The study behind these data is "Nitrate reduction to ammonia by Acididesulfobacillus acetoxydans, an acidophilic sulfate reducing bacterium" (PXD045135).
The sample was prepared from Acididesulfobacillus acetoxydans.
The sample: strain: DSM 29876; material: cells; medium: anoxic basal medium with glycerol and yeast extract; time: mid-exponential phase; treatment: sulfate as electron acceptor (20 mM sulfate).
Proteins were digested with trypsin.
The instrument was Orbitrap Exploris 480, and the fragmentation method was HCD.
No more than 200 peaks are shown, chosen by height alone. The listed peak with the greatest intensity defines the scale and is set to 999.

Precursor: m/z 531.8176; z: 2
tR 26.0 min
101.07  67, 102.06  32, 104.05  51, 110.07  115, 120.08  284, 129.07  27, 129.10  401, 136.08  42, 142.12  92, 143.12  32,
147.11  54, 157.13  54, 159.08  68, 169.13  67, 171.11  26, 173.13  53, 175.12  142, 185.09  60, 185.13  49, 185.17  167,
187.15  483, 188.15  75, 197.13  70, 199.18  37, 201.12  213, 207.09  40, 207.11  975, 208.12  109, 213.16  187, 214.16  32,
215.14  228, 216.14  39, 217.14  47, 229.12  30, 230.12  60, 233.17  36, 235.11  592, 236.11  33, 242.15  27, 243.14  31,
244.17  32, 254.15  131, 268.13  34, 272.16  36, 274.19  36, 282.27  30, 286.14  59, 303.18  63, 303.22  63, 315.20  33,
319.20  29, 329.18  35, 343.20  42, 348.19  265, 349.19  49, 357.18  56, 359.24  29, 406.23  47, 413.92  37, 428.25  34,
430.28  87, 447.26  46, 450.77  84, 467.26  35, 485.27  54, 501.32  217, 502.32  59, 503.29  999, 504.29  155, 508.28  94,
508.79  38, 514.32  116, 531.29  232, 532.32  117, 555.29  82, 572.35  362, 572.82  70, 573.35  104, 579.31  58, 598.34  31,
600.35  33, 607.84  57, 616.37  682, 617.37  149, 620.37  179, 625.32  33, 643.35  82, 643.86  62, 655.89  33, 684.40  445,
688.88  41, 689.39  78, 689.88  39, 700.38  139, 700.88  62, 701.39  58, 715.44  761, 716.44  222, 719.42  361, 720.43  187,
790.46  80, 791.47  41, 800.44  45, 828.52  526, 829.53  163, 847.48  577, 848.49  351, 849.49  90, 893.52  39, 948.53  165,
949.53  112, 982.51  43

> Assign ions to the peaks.
147.11,y1
406.23,y4
503.29,y5
616.37,y6
715.44,y7
828.52,y8
235.11,b2
348.19,b3
447.26,b4
129.10,y1-18
201.12,y2-17
485.27,y5-18
207.11,a2
185.09,PS internal
185.17,IV-28 internal
213.16,IV internal
268.13,PST-18 internal
286.14,PST internal
357.18,PSTA internal
120.08,F immonium
208.12,a2 isotope
236.11,b2 isotope
349.19,b3 isotope
504.29,y5 isotope
617.37,y6 isotope
716.44,y7 isotope
829.53,y8 isotope

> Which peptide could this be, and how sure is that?
SFIVLPSTAK (prob. 0.99)

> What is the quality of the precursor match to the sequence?
Error +8.0 ppm vs. calculated m/z 531.8133.

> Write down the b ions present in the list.
b2, b3 and b4.

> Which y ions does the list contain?
y1, y4, y5, y6, y7 and y8.

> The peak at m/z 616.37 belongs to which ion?
The peak at m/z 616.37 comes from y6, that is, the last 6 residues (LPSTAK), charge 1+.